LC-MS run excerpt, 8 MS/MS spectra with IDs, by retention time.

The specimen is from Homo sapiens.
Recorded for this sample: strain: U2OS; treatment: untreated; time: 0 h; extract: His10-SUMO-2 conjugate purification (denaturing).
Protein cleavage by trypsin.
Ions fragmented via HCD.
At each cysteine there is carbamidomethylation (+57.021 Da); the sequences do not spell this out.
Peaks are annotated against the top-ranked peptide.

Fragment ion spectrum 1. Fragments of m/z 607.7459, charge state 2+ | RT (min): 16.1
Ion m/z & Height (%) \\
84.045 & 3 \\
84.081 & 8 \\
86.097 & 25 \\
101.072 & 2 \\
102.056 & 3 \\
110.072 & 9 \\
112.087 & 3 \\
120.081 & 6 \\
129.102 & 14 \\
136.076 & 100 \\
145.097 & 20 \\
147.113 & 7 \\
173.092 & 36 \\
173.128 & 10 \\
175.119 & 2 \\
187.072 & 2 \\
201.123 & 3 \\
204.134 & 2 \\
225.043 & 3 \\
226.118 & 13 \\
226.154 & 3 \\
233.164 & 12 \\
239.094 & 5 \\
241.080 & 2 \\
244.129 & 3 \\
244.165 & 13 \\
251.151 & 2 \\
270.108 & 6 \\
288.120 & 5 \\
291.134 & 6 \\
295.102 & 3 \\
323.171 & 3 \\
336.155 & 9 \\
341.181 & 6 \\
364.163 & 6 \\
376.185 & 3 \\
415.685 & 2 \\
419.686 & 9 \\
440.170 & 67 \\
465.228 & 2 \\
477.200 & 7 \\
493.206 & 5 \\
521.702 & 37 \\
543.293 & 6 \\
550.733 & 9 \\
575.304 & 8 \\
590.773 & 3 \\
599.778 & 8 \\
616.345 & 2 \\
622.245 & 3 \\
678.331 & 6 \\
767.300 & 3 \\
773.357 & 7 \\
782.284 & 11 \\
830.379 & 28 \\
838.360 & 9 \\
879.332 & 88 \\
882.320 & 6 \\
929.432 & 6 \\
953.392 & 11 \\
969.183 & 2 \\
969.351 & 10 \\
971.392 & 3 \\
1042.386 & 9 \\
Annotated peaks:
| m/z | ion |
|---|---|
| 147.113 | y1 |
| 204.134 | y2 |
| 364.163 | y3 |
| 493.206 | y4 |
| 622.245 | y5 |
| 782.284 | y6 |
| 879.332 | y7 |
| 440.170 | y7 2+ |
| 1042.386 | y8 |
| 521.702 | y8 2+ |
| 173.092 | b2 |
| 336.155 | b3 |
| 129.102 | y1-H2O |
| 145.097 | a2 |
| 84.045 | imm(E-H2O) |
| 84.081 | imm(K-NH3) |
| 102.056 | imm(E) |
| 136.076 | imm(Y) |
Putative peptide: TAYPCEECGK - almost certain, 99%

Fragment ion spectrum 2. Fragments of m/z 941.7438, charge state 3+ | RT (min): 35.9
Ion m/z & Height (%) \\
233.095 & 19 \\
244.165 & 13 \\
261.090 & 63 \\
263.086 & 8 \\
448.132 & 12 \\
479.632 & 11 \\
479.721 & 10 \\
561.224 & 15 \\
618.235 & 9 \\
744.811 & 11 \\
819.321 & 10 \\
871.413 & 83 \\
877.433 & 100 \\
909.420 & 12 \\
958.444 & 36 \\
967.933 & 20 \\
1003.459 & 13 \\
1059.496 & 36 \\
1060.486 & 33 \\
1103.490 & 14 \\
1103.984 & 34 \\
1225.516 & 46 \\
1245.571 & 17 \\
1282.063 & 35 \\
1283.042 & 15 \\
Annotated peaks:
| m/z | ion |
|---|---|
| 244.165 | y2 |
| 871.413 | y9 |
| 958.444 | y10 |
| 479.721 | y10 2+ |
| 1059.496 | y11 |
| 1245.571 | y13 |
| 1103.490 | y23 2+ |
| 1225.516 | y25 2+ |
| 1282.063 | y26 2+ |
| 261.090 | b2 |
| 618.235 | b5 |
| 819.321 | b7 |
| 233.095 | a2 |
| 1103.984 | y23 2+ isotope |
Putative peptide: MEIDESNAGSSKEEAGETSPADESGAPK - highly likely, 90%

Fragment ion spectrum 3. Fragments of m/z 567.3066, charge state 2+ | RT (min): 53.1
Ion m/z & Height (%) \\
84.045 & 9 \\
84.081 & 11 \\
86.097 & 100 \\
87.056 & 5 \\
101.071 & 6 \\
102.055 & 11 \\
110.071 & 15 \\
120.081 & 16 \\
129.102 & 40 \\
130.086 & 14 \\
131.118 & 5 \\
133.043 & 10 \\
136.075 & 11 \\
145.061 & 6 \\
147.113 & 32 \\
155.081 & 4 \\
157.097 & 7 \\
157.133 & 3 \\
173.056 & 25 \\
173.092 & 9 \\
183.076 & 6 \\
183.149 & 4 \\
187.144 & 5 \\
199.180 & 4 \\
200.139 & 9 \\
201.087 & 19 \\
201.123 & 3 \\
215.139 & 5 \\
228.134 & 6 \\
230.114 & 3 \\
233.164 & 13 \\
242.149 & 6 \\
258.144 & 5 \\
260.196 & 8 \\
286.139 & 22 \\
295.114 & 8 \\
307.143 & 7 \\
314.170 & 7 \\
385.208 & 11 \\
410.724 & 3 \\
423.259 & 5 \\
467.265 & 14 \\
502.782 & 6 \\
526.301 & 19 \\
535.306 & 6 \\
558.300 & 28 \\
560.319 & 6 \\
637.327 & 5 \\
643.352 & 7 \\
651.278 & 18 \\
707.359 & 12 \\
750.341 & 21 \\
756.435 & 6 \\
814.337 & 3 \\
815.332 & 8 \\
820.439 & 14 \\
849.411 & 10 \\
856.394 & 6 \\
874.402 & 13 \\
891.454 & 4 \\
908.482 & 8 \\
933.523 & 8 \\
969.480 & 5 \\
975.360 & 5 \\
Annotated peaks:
| m/z | ion |
|---|---|
| 147.113 | y1 |
| 260.196 | y2 |
| 423.259 | y3 |
| 560.319 | y4 |
| 707.359 | y5 |
| 820.439 | y6 |
| 410.724 | y6 2+ |
| 933.523 | y7 |
| 467.265 | y7 2+ |
| 502.782 | y8 2+ |
| 201.087 | b2 |
| 314.170 | b3 |
| 129.102 | y1-H2O |
| 130.086 | y1-NH3 |
| 643.352 | y5-CH4SO |
| 756.435 | y6-CH4SO |
| 183.076 | b2-H2O |
| 856.394 | b7-H2O |
| 969.480 | b8-H2O |
| 102.055 | a1 |
| 173.092 | a2 |
| 535.306 | prec-CH4SO 2+ |
| 558.300 | prec-H2O 2+ |
| 84.045 | imm(E-H2O) |
| 84.081 | imm(K-NH3) |
| 86.097 | imm(L/I) |
| 110.071 | imm(H) |
| 136.075 | imm(Y) |
Putative peptide: EALLM(+15.99)HYLK - almost certain, 99%

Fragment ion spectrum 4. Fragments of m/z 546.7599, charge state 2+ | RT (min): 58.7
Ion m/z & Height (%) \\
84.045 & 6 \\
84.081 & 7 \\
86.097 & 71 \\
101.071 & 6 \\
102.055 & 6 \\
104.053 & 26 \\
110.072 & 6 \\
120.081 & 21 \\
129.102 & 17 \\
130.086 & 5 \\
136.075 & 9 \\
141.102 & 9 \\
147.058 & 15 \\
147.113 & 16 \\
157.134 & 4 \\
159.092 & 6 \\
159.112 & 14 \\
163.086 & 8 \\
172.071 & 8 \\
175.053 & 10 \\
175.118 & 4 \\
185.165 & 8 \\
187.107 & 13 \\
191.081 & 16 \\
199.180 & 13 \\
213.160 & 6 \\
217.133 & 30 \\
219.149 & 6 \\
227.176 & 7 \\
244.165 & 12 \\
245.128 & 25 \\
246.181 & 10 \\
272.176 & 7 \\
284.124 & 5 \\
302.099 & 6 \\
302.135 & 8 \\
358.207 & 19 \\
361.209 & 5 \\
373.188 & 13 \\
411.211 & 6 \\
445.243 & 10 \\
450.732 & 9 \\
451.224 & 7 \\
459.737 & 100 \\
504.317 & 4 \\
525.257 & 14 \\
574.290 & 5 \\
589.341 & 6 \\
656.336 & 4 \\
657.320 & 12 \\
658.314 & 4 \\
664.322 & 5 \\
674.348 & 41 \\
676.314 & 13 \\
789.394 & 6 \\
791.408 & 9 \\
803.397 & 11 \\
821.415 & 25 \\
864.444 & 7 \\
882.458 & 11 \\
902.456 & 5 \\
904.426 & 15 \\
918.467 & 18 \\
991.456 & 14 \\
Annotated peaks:
| m/z | ion |
|---|---|
| 147.113 | y1 |
| 358.207 | y4 |
| 445.243 | y5 |
| 674.348 | y7 |
| 821.415 | y8 |
| 411.211 | y8 2+ |
| 918.467 | y9 |
| 459.737 | y9 2+ |
| 175.053 | b1 |
| 129.102 | y1-H2O |
| 130.086 | y1-NH3 |
| 187.107 | y2-NH3 |
| 656.336 | y7-H2O |
| 657.320 | y7-NH3 |
| 803.397 | y8-H2O |
| 450.732 | y9-H2O 2+ |
| 451.224 | y9-NH3 2+ |
| 147.058 | a1 |
| 217.133 | internal-PF-CO |
| 245.128 | internal-PF |
| 373.188 | internal-PFQ |
| 658.314 | internal-PFQTSP |
| 84.045 | imm(Q-NH3) |
| 84.081 | imm(K-NH3) |
| 101.071 | imm(Q) |
| 104.053 | imm(M) |
| 120.081 | imm(F) |
Putative peptide: (+43.01)-MPFQTSPGGK - almost certain, 99%

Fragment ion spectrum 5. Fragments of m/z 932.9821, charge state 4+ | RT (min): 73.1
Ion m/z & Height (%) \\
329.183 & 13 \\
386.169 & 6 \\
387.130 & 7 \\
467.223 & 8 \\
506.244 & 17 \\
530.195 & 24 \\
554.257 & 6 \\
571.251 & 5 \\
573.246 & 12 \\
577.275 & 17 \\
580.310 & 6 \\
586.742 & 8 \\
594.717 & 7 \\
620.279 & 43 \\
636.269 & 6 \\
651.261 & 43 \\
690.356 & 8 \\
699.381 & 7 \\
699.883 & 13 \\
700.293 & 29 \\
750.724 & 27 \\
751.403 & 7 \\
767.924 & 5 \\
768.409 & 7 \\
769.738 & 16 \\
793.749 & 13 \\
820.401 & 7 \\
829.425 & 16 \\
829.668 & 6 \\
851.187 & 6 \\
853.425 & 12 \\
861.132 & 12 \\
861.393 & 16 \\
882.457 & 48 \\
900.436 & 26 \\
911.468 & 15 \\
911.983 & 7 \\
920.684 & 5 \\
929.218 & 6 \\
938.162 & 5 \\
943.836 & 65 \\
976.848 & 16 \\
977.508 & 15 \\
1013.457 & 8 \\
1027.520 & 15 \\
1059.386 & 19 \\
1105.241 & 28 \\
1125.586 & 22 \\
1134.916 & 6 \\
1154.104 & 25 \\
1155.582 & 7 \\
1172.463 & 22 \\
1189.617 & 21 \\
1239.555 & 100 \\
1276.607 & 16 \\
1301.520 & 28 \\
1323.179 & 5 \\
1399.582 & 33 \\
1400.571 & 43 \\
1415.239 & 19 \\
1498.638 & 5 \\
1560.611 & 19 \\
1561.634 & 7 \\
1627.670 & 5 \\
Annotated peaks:
| m/z | ion |
|---|---|
| 699.381 | y14 2+ |
| 911.468 | y18 2+ |
| 1027.520 | y20 2+ |
| 1125.586 | y22 2+ |
| 750.724 | y22 3+ |
| 1154.104 | y23 2+ |
| 769.738 | y23 3+ |
| 1189.617 | y24 2+ |
| 1323.179 | y27 2+ |
| 882.457 | y27 3+ |
| 1415.239 | y29 2+ |
| 943.836 | y29 3+ |
| 976.848 | y30 3+ |
| 1105.241 | y34 3+ |
| 329.183 | b3 |
| 900.436 | b9 |
| 829.425 | y9-H2O |
| 386.169 | internal-SPNS |
Putative peptide: TVQSPNSSVPSPGLAGPVTMTSVHPPIRSPSASSVGSR - highly likely, 90%

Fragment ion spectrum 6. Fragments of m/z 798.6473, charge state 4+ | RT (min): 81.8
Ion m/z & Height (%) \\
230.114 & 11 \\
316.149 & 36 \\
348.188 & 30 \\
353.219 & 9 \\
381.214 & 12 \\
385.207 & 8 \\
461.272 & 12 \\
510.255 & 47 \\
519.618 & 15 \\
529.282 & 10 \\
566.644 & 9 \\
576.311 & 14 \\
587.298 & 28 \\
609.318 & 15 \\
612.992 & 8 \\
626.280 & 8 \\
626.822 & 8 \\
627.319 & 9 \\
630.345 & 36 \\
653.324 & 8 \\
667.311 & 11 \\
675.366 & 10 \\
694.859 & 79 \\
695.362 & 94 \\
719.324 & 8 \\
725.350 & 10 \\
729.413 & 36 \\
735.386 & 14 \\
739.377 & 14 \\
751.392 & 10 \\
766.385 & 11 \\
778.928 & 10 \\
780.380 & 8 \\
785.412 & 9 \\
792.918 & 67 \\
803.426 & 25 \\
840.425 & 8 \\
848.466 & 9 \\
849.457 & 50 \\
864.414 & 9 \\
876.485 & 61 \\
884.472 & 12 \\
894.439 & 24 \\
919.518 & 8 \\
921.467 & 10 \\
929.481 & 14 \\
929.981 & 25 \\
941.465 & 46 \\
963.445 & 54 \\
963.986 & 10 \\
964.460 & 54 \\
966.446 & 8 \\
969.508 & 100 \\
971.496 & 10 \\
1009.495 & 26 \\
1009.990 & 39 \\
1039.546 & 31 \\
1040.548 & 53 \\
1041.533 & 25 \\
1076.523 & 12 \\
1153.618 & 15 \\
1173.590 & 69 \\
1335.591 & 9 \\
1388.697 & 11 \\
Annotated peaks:
| m/z | ion |
|---|---|
| 348.188 | y3 |
| 461.272 | y4 |
| 675.366 | y6 |
| 803.426 | y7 |
| 963.445 | y8 |
| 1076.523 | y9 |
| 1173.590 | y10 |
| 587.298 | y10 2+ |
| 667.311 | y11 2+ |
| 894.439 | y23 3+ |
| 510.255 | b4 |
| 609.318 | b5 |
| 1388.697 | b12 |
| 694.859 | b12 2+ |
| 792.918 | b14 2+ |
| 849.457 | b15 2+ |
| 566.644 | b15 3+ |
| 929.481 | b16 2+ |
| 1009.495 | b17 2+ |
| 785.412 | y7-H2O |
| 695.362 | b12 2+ isotope |
| 929.981 | b16 2+ isotope |
| 1009.990 | b17 2+ isotope |
Putative peptide: IQMHVLSQHSVQPVICCPLCQDVLSNK at M+1 - highly likely, 90%

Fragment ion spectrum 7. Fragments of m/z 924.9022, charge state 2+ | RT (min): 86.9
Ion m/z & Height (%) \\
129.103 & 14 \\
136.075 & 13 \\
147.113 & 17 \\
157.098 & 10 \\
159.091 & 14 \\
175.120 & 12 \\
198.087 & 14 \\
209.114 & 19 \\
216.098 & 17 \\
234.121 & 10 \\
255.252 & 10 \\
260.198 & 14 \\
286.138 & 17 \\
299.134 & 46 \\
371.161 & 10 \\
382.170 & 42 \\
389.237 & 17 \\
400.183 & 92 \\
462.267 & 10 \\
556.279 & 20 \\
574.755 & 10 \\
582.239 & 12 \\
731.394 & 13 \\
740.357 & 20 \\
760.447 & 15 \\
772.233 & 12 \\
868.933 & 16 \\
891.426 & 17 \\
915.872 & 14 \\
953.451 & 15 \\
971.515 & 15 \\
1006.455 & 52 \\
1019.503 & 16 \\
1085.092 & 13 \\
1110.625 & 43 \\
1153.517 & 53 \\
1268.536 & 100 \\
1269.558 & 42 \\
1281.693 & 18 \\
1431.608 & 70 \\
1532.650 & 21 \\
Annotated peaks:
| m/z | ion |
|---|---|
| 147.113 | y1 |
| 260.198 | y2 |
| 389.237 | y3 |
| 731.394 | y6 |
| 891.426 | y7 |
| 1006.455 | y8 |
| 1153.517 | y9 |
| 1268.536 | y10 |
| 1431.608 | y11 |
| 1532.650 | y12 |
| 216.098 | b2 |
| 129.103 | y1-H2O |
| 198.087 | b2-H2O |
| 299.134 | b3-H2O |
| 400.183 | b4-H2O |
| 136.075 | imm(Y) |
Putative peptide: (+43.01)-ATTTYDFDCDNLELK - almost certain, 99%

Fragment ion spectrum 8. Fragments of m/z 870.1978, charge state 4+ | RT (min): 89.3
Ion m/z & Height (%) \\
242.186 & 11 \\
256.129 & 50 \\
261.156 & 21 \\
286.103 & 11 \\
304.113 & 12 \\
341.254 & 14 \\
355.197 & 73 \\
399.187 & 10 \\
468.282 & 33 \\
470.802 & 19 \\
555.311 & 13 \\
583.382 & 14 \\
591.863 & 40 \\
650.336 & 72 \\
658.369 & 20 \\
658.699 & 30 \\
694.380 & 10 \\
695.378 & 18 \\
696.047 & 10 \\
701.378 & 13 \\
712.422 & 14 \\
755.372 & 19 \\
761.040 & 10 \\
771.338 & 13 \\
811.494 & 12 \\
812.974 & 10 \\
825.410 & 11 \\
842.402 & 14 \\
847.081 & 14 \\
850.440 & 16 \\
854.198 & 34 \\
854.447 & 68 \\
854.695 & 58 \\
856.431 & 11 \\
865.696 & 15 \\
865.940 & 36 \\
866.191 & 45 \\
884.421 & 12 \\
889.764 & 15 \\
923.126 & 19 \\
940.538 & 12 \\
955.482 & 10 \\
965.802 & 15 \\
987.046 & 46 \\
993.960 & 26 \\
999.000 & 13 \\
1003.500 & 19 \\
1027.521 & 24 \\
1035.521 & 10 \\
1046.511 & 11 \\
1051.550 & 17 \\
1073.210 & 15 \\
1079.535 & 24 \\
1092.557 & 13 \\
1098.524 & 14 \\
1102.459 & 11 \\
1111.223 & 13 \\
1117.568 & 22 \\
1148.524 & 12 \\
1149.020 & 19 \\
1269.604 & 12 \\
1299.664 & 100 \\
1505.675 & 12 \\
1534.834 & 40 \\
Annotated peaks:
| m/z | ion |
|---|---|
| 261.156 | y2 |
| 470.802 | y8 2+ |
| 591.863 | y10 2+ |
| 812.974 | y14 2+ |
| 987.046 | y17 2+ |
| 658.369 | y17 3+ |
| 701.378 | y18 3+ |
| 889.764 | y22 3+ |
| 965.802 | y24 3+ |
| 1003.500 | y25 3+ |
| 1046.511 | y26 3+ |
| 1079.535 | y27 3+ |
| 242.186 | b2 |
| 341.254 | b3 |
| 583.382 | b5 |
| 712.422 | b6 |
| 811.494 | b7 |
| 940.538 | b8 |
| 1505.675 | b12 |
| 1148.524 | b19 2+ |
| 1269.604 | b21 2+ |
| 1035.521 | b26 3+ |
| 1073.210 | b27 3+ |
| 1111.223 | b28 3+ |
| 854.198 | prec-CH4SO 4+ |
| 865.696 | prec-H2O 4+ |
| 865.940 | prec-NH3 4+ |
| 658.699 | y17 3+ isotope |
| 854.447 | prec-CH4SO 4+ isotope |
| 854.695 | prec-CH4SO 4+ 2nd isotope |
| 866.191 | prec-NH3 4+ isotope |
| 1149.020 | b19 2+ isotope |
Putative peptide: KLVELEVECM(+15.99)EEPNHLDVDLETRIPVINK - almost certain, 99%